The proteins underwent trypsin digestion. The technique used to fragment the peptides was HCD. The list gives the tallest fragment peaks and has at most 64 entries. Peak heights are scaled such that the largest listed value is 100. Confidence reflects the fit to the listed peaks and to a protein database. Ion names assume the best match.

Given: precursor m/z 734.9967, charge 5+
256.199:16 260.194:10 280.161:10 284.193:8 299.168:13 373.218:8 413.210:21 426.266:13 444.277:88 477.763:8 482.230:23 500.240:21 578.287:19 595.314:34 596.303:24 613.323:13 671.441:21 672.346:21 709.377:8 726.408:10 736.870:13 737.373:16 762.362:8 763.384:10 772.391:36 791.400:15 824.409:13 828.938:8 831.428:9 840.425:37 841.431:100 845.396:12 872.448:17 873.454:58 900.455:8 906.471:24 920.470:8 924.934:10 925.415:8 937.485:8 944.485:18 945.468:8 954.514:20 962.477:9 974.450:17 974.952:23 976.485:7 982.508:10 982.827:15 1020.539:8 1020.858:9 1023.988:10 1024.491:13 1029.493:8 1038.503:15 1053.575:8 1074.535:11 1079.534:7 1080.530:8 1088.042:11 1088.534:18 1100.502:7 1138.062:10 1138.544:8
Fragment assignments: 260.19: y2+; 444.28: y4+; 671.44: y6+; 672.35: y12++; 736.87: y13++; 772.39: y14++; 828.94: y15++; 791.40: y22+++; 840.43: y23+++; 873.45: y24+++; 906.47: y25+++; 982.51: y27+++; 299.17: b3+; 413.21: b4+; 500.24: b5+; 613.32: b6+; 726.41: b7+; 841.43: b8+; 954.51: b9+; 1053.58: b10+; 872.45: b16++; 962.48: b27+++; 426.27: y4-H2O+; 763.38: y14-H2O++; 920.47: y17-NH3++; 482.23: b5-H2O+; 595.31: b6-H2O+; 596.30: b6-NH3+; 709.38: b7-NH3+; 824.41: b8-NH3+; 937.49: b9-NH3+; 737.37: y13++ M+1
Peptide: (+57.02)-LGANSLLDLVVFGRAC(+57.02)ALSIAESC(+57.02)RPGDKVPSIK [moderate]
Precursor neutral mass: 3669.947 Da